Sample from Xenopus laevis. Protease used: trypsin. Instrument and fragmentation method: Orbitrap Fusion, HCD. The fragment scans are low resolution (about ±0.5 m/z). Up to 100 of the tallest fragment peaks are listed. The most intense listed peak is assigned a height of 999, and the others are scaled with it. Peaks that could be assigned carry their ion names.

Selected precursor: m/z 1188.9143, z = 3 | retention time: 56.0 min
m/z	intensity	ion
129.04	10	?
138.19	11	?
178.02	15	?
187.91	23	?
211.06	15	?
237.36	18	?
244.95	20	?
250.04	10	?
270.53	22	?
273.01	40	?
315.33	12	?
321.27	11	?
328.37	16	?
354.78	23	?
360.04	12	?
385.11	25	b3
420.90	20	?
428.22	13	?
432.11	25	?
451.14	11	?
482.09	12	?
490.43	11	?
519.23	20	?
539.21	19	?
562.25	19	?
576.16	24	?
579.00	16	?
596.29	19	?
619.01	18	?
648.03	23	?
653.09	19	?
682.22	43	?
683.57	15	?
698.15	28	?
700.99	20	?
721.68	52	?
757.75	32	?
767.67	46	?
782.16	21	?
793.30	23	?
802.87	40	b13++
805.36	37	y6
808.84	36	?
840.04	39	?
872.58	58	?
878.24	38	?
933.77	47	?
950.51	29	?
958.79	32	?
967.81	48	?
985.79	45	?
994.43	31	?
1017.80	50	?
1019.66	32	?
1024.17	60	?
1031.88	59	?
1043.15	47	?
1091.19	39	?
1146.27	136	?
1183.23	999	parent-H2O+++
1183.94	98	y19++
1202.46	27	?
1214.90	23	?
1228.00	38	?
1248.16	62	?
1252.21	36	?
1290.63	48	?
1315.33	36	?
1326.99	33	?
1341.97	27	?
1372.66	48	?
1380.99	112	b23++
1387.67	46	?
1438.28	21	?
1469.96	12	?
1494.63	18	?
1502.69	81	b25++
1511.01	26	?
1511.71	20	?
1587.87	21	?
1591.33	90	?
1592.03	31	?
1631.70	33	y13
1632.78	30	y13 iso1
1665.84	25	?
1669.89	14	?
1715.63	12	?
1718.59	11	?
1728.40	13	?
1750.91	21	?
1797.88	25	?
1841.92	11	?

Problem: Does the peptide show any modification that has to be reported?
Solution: No.

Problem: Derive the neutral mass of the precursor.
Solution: 3563.721 Da = 3 × (m/z − 1.00728).

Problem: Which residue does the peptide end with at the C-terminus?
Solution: Arginine [R].

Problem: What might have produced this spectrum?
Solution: EVRPNIMDRSNEYSIEKPMEILDQDKQMR
Posterior probability: 0.99